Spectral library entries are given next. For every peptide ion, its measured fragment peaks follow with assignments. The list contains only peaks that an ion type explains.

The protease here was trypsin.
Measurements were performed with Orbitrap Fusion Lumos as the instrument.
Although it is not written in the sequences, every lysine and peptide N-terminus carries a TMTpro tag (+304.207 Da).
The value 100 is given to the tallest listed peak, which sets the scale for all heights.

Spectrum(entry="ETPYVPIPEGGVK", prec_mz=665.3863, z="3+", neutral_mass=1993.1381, peakList={199.107: (21, "internal TP"), 227.102: (27, "internal PE"), 284.123: (9, "internal PEG"), 305.213: (10, "intact tag"), 341.145: (10, "internal PEGG"), 434.256: (29, "b(1)"), 436.761: (8, "y(6)-H2O++"), 440.214: (8, "internal PEGGV"), 445.766: (70, "y(6)++"), 451.319: (79, "y(1)"), 517.292: (11, "b(2)-H2O"), 535.304: (58, "b(2)"), 550.388: (15, "y(2)"), 607.408: (16, "y(3)"), 767.426: (21, "a(4)"), 793.473: (28, "y(5)"), 795.419: (100, "b(4)"), 866.494: (25, "a(5)"), 890.525: (71, "y(6)"), 894.488: (92, "b(5)"), 1104.625: (9, "b(7)")})
Assignment confidence: 99%

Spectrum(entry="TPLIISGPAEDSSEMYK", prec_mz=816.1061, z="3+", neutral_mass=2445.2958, peakList={155.081: (4, "internal GP"), 169.097: (4, "internal PA"), 226.119: (4, "internal GPA"), 242.113: (4, "internal SGP"), 298.139: (14, "internal PAE"), 305.213: (8, "intact tag"), 313.149: (6, "internal SGPA"), 355.162: (3, "internal GPAE"), 406.261: (57, "b(1)"), 413.165: (16, "internal PAED"), 451.319: (69, "y(1)"), 500.196: (4, "internal PAEDS"), 588.403: (10, "a(3)"), 614.382: (67, "y(2)"), 616.397: (69, "b(3)"), 701.486: (11, "a(4)"), 729.481: (100, "b(4)"), 745.421: (36, "y(3)"), 842.565: (47, "b(5)"), 874.464: (15, "y(4)"), 911.585: (6, "b(6)-H2O"), 929.597: (25, "b(6)"), 961.495: (14, "y(5)"), 968.603: (11, "b(7)-H2O"), 986.617: (28, "b(7)"), 1048.528: (12, "y(6)"), 1163.551: (13, "y(7)"), 1292.600: (6, "y(8)")})
Assignment confidence: 99%